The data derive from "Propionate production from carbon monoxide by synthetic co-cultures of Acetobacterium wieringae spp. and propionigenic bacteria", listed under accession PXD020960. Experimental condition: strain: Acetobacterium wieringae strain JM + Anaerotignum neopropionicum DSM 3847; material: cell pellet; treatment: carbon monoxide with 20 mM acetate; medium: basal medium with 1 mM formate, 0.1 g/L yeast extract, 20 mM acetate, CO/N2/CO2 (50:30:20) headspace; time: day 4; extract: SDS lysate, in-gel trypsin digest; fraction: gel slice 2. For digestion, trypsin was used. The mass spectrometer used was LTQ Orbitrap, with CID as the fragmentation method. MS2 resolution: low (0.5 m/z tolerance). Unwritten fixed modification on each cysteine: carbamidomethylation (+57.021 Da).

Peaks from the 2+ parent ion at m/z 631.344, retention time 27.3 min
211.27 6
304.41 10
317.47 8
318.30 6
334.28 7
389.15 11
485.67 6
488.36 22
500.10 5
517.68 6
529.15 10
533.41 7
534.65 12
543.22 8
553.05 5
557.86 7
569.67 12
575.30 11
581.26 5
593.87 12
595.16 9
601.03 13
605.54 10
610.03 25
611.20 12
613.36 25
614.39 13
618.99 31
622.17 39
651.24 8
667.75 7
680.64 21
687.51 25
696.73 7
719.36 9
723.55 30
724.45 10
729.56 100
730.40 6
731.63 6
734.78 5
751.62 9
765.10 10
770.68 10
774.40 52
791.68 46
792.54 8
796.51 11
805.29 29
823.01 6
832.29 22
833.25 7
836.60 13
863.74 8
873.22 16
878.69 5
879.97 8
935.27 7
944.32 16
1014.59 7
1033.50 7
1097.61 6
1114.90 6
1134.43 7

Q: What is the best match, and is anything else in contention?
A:
* GFIAVSPGDGLTK (prob. 0.99)

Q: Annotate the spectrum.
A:
* 533.41 = y5
* 687.51 = y7 +PG
* 774.40 = y8 +S
* 873.22 = y9 +V
* 944.32 = y10 +A
* 389.15 = b4
* 488.36 = b5 +V
* 575.30 = b6 +S
* 729.56 = b8 +PG
* 1014.59 = b11 +DGL
* 1097.61 = b12-18
* 622.17 = p-18^2
* 730.40 = b8 M+1

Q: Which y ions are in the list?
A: y5, y7, y8, y9 and y10.

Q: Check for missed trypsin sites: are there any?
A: The peptide contains none.

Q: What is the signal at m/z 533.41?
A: For m/z 533.41, the assignment is y5: the last 5 residues (DGLTK), charge 1+.

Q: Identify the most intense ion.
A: The peak at m/z 729.56 is the ion b8, which here means the first 8 residues (GFIAVSPG), charge 1+.